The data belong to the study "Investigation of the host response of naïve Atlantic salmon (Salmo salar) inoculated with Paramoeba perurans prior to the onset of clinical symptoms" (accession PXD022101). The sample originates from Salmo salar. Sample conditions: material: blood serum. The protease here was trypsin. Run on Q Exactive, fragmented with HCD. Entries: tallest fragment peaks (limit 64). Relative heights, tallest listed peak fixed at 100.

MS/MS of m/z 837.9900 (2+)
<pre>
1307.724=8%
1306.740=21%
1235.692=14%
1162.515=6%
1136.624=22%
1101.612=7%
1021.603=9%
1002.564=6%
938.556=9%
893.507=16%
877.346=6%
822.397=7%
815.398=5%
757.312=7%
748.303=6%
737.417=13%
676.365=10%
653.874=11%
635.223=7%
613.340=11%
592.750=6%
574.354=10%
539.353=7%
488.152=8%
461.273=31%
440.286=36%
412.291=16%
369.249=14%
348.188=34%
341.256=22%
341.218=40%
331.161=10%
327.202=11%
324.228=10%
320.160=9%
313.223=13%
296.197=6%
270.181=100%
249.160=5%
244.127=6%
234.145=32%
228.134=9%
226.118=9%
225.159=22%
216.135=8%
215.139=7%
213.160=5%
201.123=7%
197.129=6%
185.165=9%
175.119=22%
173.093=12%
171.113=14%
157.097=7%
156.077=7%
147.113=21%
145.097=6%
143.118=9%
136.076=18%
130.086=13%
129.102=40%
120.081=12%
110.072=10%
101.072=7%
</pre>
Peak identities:
| m/z | ion |
|---|---|
| 147.11 | y1 |
| 234.15 | y2 |
| 348.19 | y3 |
| 461.27 | y4 |
| 574.35 | y5 |
| 737.42 | y6 |
| 893.51 | y8 |
| 1021.60 | y9 |
| 1136.62 | y10 |
| 1235.69 | y11 |
| 1306.74 | y12 |
| 653.87 | y12++ |
| 157.10 | b2 |
| 270.18 | b3 |
| 369.25 | b4 |
| 440.29 | b5 |
| 539.35 | b6 |
| 938.56 | b10 |
| 130.09 | y1-NH3 |
| 216.14 | y2-H2O |
| 331.16 | y3-NH3 |
| 129.10 | a2 |
| 341.26 | a4 |
| 412.29 | a5 |
| 143.12 | GL-CO internal |
| 171.11 | GL internal |
| 185.17 | LV-CO internal |
| 213.16 | LV internal |
| 228.13 | LN internal |
| 244.13 | DK internal |
| 320.16 | GVY internal |
| 341.22 | ILN internal |
| 136.08 | Imm-Y |
Match: VGLVAVDKGVYILNSK
Estimated probability: 99%
Molecular formula: C77H131N19O22
Monoisotopic mass: 1673.9716 Da
Error: -3.7 ppm
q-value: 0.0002